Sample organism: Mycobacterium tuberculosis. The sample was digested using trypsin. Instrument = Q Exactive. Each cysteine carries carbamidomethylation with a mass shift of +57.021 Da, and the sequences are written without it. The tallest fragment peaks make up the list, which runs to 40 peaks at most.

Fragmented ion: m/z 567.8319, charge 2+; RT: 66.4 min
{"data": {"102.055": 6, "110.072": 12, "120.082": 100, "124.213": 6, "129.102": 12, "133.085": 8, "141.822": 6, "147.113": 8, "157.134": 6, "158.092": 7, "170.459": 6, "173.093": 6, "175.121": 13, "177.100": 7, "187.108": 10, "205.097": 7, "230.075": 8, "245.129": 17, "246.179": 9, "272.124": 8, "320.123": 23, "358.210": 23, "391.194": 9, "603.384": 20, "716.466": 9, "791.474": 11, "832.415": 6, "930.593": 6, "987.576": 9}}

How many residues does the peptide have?
10 residues.

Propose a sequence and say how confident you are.
FGDVLPFLVK
P(correct): 99%

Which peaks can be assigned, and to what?
120.082 [immonium F], 129.102 [y1-H2O], 147.113 [y1], 177.100 [a2], 205.097 [b2], 245.129 [int(PF)], 246.179 [y2], 272.124 [int(GDV)], 320.123 [b3], 358.210 [int(LPF)], 603.384 [y5], 716.466 [y6], 987.576 [y9]

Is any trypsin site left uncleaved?
No, none.

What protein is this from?
mannose-6-phosphate isomerase (manA, A0A2I7WC24), residues 77 to 86 (not unique: other genes encoding it, 1).

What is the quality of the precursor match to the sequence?
The theoretical value, m/z 567.8315, yields a relative error of +0.7 ppm.